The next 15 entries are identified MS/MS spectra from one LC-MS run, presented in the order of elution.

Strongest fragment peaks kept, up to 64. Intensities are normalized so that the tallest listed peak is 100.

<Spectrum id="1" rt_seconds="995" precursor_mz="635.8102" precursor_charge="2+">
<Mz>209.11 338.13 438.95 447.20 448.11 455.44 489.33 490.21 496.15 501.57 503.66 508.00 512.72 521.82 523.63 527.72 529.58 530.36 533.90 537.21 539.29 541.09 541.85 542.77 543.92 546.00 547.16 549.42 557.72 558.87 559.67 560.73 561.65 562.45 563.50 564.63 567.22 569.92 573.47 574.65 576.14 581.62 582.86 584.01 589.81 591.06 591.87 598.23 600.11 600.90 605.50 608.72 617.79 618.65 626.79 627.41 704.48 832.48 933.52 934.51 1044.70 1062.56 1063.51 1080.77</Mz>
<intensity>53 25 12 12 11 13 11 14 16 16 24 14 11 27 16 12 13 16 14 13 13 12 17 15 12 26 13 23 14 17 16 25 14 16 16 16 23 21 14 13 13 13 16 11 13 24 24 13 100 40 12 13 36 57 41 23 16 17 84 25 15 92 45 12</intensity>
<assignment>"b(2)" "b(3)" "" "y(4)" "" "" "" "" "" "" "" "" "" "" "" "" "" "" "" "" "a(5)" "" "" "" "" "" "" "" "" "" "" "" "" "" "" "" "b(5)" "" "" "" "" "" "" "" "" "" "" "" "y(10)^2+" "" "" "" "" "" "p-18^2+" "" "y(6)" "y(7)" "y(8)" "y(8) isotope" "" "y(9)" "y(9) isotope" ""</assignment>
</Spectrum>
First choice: AHETQQESGKR 0.99
Bonds covered: 6 of 10
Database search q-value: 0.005
Observed mass: 1269.606 Da

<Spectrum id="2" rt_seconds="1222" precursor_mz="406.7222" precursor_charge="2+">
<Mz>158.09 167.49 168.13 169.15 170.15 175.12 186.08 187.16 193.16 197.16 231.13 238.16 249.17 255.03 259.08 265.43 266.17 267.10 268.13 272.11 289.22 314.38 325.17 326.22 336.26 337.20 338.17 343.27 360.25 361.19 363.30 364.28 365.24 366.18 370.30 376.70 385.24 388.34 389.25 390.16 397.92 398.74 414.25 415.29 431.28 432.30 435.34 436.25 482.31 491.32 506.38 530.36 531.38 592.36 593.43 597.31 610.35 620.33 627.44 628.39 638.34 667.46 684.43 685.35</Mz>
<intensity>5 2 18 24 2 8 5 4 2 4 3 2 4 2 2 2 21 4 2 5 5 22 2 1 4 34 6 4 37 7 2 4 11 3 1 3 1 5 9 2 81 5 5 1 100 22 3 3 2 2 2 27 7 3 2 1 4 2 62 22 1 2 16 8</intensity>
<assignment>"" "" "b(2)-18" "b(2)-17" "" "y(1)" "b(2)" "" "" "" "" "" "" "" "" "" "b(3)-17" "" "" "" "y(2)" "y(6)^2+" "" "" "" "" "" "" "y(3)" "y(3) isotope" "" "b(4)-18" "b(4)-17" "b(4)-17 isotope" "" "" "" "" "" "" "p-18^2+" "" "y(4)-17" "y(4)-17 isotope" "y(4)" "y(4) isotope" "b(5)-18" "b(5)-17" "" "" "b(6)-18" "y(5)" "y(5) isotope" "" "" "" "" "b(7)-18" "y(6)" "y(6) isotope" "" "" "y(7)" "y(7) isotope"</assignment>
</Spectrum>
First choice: QGPVAANR 0.99
Bonds covered: 7 of 7
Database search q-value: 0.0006
Observed mass: 811.430 Da

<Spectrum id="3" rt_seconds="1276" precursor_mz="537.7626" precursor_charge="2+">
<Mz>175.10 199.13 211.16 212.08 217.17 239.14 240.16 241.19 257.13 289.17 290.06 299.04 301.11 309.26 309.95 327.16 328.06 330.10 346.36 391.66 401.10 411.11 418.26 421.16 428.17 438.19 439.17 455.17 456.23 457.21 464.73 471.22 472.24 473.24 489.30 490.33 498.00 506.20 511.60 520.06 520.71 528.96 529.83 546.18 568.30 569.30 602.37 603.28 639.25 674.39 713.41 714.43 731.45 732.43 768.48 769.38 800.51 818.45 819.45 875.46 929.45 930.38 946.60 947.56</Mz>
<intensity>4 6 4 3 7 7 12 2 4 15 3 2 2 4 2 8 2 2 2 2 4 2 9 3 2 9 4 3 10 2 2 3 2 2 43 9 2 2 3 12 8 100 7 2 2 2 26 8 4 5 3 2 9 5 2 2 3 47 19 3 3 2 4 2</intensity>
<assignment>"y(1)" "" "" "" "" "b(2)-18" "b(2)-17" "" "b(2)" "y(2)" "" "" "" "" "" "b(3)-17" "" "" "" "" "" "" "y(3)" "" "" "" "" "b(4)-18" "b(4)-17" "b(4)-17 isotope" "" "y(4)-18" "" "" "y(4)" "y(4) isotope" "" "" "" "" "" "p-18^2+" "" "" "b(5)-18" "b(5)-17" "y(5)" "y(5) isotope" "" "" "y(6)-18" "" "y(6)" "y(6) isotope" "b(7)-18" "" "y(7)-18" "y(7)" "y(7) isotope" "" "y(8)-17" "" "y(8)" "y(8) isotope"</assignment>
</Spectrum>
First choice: QQSEIAENR 0.99
Bonds covered: 8 of 8
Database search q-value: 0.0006
Observed mass: 1073.511 Da

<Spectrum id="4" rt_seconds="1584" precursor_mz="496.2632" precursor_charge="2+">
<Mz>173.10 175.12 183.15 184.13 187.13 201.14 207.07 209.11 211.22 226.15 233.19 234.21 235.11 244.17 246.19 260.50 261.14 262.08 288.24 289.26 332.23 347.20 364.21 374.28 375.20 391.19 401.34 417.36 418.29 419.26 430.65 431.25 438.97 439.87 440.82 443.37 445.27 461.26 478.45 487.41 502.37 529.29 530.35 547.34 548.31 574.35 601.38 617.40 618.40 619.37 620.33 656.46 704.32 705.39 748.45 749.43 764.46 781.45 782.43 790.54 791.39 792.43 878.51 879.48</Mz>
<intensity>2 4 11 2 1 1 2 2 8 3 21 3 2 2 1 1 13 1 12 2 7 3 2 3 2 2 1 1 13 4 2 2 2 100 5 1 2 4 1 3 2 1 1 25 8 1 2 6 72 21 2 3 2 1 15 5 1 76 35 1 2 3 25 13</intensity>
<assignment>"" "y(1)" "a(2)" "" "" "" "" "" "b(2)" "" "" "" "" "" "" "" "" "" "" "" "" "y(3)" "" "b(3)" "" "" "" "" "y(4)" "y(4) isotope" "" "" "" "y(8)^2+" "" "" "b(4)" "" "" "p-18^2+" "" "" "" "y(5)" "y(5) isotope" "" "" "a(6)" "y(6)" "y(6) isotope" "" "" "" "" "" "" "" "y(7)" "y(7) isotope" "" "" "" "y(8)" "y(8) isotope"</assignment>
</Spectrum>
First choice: LPYAEATAR 0.99
Bonds covered: 7 of 8
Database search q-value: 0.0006
Observed mass: 990.512 Da

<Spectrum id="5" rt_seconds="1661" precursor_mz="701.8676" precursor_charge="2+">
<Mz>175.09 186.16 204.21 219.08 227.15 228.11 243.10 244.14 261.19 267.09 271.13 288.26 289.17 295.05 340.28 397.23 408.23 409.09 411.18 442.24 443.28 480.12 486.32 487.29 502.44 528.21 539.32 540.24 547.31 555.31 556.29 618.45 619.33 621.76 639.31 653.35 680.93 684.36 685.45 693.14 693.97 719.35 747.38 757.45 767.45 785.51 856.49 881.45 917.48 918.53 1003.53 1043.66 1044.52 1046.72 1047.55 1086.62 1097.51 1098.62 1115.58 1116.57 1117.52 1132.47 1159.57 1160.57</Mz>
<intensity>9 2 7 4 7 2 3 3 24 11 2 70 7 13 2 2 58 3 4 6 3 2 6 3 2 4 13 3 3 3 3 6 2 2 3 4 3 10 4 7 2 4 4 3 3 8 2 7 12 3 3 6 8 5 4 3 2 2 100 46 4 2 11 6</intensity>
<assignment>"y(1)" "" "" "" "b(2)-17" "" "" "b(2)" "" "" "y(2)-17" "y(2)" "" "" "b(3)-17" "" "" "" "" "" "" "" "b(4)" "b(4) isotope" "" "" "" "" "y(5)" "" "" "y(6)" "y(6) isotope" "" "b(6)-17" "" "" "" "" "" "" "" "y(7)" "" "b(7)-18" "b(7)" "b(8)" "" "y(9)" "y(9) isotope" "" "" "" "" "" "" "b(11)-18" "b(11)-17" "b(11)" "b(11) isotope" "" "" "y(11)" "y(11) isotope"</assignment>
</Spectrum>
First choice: SRIEGLEAGSDIR 0.99
Bonds covered: 7 of 12
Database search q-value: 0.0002
Observed mass: 1401.721 Da

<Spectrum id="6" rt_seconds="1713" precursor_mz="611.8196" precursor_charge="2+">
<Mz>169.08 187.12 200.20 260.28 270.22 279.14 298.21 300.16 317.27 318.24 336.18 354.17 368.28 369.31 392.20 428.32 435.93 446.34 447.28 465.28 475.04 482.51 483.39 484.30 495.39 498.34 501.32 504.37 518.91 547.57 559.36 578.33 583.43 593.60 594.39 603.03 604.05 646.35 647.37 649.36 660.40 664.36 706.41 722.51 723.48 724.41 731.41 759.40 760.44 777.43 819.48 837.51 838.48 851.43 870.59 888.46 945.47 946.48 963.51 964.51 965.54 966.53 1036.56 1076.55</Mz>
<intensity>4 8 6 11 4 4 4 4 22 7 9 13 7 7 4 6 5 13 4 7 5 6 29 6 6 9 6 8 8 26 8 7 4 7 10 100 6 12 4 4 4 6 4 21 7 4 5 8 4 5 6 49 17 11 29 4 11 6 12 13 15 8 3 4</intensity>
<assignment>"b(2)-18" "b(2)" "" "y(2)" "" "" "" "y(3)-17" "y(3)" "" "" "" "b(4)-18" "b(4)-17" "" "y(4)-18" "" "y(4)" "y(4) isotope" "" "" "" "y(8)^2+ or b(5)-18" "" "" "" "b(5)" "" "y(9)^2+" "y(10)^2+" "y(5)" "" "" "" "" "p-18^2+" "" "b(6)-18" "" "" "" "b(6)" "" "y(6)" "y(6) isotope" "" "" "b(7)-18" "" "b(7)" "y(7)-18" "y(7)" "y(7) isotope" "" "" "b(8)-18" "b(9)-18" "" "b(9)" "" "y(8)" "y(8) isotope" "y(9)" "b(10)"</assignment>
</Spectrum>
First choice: EGAKDYIEGIK 0.99
Bonds covered: 10 of 10
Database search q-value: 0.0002
Observed mass: 1221.625 Da

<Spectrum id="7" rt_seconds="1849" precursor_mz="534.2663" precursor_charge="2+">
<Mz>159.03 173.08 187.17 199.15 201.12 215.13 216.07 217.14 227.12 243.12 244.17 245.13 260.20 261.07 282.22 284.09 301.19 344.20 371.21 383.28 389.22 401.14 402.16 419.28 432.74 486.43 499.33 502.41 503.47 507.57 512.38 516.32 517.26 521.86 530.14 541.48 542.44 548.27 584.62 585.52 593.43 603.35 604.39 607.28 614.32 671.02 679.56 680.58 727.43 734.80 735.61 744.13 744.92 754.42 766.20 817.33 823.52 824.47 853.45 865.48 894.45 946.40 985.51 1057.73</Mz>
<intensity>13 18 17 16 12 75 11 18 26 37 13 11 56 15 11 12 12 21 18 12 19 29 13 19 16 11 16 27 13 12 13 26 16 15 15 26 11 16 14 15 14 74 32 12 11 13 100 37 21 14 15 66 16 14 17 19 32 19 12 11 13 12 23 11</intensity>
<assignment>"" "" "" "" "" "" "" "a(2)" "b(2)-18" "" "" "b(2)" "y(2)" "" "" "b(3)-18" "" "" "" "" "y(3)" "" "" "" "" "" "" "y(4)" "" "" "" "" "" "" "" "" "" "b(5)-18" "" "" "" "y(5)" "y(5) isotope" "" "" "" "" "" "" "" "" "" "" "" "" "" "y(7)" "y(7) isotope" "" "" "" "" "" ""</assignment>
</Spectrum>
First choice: EDGYTLEIK 0.99
Bonds covered: 5 of 8
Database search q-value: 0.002
Observed mass: 1066.518 Da

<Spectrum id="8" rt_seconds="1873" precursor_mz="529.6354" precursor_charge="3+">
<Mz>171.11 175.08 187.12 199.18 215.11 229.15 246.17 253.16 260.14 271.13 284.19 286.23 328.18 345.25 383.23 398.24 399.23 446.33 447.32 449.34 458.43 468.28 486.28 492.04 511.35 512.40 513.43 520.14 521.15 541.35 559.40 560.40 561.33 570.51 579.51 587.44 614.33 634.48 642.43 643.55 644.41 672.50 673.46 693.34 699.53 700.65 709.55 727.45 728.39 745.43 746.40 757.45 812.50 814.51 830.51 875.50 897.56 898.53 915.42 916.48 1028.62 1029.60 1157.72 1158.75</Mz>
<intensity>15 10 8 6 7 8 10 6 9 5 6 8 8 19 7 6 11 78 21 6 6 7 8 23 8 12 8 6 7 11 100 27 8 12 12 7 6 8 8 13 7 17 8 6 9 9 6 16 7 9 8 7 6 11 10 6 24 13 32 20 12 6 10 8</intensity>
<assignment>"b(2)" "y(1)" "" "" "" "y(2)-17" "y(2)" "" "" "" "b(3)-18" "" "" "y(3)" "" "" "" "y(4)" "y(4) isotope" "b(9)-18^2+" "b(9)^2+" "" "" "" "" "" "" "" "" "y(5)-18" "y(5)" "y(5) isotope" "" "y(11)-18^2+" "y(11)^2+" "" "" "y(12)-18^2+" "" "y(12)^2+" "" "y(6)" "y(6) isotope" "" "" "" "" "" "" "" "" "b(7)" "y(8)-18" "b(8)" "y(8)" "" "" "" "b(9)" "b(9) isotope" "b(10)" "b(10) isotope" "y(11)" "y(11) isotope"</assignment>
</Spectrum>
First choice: AVMKPTEGTILTVAR 0.99
Bonds covered: 11 of 14
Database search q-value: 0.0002
Observed mass: 1585.884 Da

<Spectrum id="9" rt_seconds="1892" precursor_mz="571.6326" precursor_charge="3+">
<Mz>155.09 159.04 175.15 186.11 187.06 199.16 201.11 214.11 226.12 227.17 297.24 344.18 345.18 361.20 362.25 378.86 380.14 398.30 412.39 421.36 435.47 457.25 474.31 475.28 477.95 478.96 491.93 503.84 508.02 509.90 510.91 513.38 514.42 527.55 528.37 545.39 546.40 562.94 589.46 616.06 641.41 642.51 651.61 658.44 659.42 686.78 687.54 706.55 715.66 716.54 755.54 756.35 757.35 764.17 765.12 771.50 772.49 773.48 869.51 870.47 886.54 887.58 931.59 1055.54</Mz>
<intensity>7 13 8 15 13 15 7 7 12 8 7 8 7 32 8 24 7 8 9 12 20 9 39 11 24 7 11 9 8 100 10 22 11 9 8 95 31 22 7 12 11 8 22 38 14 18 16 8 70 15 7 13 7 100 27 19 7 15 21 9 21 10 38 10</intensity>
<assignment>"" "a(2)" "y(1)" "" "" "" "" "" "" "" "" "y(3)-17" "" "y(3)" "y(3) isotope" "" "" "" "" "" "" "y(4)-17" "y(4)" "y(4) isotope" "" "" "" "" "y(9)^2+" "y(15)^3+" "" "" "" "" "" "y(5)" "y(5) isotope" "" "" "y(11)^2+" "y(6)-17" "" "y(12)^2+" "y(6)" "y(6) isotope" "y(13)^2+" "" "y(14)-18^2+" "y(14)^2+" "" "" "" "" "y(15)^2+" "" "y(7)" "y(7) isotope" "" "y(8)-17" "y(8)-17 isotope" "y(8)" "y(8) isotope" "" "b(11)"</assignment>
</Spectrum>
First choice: ADPGAATDKDLIALGER 0.99
Bonds covered: 13 of 16
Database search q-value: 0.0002
Observed mass: 1711.876 Da

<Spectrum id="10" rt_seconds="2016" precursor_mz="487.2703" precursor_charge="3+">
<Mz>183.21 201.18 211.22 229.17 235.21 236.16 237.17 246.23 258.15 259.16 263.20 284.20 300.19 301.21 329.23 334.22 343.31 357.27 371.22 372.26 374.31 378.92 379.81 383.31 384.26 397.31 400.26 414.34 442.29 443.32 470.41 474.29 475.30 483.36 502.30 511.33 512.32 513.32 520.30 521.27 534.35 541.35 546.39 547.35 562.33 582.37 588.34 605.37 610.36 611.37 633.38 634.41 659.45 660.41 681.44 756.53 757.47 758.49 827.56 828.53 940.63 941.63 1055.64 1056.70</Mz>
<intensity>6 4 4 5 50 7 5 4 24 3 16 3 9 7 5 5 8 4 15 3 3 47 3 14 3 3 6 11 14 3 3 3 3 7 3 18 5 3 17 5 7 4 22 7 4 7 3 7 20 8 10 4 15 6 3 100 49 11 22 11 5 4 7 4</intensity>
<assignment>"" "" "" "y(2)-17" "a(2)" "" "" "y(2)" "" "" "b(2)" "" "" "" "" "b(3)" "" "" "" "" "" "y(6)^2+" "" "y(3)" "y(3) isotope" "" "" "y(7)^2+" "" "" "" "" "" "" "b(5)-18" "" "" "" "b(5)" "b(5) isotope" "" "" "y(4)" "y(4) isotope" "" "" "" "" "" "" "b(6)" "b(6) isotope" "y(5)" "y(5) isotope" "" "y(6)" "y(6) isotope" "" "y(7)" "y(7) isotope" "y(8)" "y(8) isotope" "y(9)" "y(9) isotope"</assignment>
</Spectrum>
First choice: YVAADLAPLYHVK 0.99
Bonds covered: 10 of 12
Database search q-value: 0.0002
Observed mass: 1458.789 Da

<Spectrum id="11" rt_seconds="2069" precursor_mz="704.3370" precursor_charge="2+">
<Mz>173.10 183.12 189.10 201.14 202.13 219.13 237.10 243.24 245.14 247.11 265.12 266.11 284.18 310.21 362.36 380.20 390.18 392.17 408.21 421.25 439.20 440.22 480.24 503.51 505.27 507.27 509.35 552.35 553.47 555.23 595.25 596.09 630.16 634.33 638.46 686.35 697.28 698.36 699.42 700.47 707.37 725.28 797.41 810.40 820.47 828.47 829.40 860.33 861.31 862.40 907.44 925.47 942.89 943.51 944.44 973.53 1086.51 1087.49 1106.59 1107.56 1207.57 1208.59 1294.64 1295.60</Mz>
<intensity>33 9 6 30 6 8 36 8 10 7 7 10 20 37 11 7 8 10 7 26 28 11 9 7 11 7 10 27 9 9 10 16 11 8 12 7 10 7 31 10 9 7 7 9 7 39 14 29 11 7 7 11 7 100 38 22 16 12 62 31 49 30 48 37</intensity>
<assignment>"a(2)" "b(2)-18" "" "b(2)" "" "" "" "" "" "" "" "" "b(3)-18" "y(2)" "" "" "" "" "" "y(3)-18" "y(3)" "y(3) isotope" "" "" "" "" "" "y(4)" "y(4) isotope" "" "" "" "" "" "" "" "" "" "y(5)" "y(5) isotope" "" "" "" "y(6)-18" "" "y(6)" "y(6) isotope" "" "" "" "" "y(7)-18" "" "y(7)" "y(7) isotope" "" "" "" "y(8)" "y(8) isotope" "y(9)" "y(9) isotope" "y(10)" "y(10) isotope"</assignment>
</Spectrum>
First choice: LSTYDEFIEYK 0.99
Bonds covered: 9 of 10
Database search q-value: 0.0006
Observed mass: 1406.659 Da

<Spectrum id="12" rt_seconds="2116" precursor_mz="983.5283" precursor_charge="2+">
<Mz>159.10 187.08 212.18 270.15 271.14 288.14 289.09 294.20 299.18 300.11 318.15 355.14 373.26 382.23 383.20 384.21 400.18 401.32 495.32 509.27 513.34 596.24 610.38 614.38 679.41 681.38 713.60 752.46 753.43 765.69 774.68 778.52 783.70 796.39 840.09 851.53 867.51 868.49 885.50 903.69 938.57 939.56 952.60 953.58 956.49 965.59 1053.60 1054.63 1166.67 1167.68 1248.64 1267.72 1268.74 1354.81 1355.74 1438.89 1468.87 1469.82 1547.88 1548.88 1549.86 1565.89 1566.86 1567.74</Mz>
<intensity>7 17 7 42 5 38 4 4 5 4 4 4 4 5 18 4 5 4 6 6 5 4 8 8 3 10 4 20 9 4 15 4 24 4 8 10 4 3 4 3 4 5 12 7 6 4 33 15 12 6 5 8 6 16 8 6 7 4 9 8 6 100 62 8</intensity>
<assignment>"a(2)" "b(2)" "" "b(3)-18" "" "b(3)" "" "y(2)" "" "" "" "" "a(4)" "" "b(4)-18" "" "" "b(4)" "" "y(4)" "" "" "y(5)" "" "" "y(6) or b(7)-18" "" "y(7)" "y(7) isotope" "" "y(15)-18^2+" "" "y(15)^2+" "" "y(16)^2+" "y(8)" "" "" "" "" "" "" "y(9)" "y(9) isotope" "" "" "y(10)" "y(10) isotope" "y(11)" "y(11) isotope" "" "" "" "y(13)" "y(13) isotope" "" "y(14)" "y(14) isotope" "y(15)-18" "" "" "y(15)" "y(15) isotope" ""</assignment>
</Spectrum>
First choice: SVTIPNSTITTVAATNTFK 0.99
Bonds covered: 13 of 18
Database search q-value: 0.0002
Observed mass: 1965.042 Da

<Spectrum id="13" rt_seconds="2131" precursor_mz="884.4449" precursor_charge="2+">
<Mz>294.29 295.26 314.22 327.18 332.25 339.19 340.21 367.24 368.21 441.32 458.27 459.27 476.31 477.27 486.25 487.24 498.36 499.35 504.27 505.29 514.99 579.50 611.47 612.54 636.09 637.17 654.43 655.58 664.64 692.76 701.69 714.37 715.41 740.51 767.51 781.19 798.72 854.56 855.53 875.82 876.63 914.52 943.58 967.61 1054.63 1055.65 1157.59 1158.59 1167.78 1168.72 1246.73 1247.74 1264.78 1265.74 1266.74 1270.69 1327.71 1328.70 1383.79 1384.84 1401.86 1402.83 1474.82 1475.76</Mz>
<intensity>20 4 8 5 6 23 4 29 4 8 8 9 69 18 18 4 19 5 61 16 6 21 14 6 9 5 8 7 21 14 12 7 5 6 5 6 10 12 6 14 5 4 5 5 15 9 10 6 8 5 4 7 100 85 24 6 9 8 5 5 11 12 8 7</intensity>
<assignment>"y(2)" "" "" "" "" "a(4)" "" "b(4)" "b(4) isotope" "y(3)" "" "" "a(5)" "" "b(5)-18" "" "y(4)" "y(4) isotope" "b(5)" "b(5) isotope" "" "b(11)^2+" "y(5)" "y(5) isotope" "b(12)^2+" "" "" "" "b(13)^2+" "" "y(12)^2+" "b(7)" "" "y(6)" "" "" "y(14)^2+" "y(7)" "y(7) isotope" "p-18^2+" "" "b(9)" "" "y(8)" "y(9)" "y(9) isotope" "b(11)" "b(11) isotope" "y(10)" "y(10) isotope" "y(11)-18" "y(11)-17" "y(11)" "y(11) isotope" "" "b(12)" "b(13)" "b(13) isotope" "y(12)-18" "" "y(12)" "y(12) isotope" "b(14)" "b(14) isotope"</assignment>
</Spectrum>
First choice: GDGHHPLSINELGFFK 0.99
Bonds covered: 12 of 15
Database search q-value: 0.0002
Observed mass: 1766.875 Da

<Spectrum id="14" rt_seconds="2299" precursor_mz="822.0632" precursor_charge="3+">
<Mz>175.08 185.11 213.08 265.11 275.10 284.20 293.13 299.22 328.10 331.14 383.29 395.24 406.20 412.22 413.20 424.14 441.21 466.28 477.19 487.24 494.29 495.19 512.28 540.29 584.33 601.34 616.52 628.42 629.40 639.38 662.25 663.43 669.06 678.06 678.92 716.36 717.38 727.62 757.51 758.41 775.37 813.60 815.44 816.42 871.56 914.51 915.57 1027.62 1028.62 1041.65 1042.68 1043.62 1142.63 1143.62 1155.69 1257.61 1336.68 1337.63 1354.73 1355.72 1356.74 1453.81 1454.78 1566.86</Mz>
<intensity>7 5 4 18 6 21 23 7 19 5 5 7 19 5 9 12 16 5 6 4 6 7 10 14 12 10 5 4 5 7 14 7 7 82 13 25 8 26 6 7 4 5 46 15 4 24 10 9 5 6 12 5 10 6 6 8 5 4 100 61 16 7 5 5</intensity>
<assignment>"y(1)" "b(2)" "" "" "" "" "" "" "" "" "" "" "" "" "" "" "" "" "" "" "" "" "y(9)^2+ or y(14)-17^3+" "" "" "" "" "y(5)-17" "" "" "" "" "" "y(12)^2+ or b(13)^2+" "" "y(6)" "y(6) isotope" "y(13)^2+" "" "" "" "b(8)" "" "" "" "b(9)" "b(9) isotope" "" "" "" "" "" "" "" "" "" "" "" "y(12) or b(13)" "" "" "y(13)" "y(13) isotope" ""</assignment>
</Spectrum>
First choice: SPIGVDEDTPVDESGLHAYGLHR 0.90
Bonds covered: 6 of 22
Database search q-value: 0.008
Observed mass: 2463.168 Da

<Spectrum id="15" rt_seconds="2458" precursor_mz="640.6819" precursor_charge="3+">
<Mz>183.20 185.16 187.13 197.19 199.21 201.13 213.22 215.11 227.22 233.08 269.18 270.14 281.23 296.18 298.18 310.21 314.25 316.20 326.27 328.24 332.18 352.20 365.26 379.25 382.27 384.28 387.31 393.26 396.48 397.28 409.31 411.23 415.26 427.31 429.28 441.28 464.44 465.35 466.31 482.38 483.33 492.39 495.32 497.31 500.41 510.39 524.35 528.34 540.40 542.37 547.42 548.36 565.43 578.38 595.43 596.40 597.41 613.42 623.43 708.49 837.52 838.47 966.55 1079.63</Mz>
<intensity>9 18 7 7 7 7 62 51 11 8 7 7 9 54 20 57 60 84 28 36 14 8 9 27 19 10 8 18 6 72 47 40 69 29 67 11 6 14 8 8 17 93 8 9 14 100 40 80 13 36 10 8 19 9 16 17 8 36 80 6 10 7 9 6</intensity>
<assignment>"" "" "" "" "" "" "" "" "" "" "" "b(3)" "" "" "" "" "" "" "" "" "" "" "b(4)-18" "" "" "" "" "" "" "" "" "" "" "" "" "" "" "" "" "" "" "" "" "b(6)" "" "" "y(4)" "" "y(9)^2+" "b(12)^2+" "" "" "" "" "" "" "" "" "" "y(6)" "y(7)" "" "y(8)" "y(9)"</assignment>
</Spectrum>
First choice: VAVIGGGDTALEEALYLTK 0.90
Bonds covered: 7 of 18
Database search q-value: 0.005
Observed mass: 1919.024 Da

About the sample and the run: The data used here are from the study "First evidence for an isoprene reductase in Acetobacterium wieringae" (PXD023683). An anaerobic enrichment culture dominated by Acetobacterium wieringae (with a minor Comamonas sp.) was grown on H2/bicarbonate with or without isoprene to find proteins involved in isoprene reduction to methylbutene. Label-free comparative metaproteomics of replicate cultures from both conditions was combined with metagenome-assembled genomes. Proteins were proteolysed with trypsin. Instrument and fragmentation method: Orbitrap Fusion Lumos, HCD. Fragment masses are of low resolution, good to about 0.5 m/z.